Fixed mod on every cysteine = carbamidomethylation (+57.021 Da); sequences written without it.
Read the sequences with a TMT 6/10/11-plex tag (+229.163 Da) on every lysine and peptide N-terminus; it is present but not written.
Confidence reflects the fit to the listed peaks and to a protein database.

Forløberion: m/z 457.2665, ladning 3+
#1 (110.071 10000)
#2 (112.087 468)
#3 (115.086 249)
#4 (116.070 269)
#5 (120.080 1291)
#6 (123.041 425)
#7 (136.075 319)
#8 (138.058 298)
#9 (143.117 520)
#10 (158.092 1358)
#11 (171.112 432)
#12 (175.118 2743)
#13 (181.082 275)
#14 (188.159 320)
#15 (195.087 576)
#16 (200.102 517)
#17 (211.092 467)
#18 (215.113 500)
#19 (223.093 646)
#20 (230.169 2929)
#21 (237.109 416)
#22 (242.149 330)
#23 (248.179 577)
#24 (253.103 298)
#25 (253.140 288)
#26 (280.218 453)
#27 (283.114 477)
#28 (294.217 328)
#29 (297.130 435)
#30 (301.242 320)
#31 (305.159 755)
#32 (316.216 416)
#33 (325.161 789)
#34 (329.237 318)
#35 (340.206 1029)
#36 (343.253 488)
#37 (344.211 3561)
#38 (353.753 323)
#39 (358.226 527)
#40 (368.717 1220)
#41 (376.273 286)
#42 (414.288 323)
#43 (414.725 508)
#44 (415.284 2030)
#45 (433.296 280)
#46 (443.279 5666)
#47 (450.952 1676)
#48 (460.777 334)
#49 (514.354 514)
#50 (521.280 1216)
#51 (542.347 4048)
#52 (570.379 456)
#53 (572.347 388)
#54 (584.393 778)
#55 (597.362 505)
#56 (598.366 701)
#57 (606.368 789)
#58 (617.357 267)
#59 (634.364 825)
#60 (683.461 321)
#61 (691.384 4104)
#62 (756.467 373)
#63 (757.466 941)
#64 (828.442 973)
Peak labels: y1 +R at 175.12 | y4 +AQF at 521.28 | y5 +L at 634.36 | y6 +G at 691.38 | y7 +H at 828.44 | y7 2+ at 414.73 | b1 +N at 344.21 | b2 +V at 443.28 | b3 +V at 542.35 | b4 2+ +H at 340.21 | b5 2+ +G at 368.72 | b7 2+ +LA at 460.78 | y1-NH3 at 158.09 | y2-NH3 at 305.16 | a1 at 316.22 | a2 at 415.28 | a3 at 514.35 | int GL-CO at 143.12 | int GL at 171.11 | int HG at 195.09 | int AQ at 200.10 | int GLA at 242.15 | Imm-H at 110.07 | Imm-R-NH3 at 112.09 | Imm-F at 120.08 | intact tag at 230.17
Top candidate: NVVHGLAQFR [99%]
Elemental formula: C59[13C]4H101N18[15N]O15
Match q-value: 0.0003
Order not fixed by the main ion series: Q8-F9

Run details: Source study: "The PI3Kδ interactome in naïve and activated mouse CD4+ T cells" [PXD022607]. Sample origin: Mus musculus. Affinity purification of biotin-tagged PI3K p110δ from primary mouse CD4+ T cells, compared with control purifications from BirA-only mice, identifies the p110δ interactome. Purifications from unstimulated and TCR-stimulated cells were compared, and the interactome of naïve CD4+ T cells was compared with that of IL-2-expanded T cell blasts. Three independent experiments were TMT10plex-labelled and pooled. Protease: trypsin. The mass spectrometer used was Q Exactive Plus, with HCD as the fragmentation method.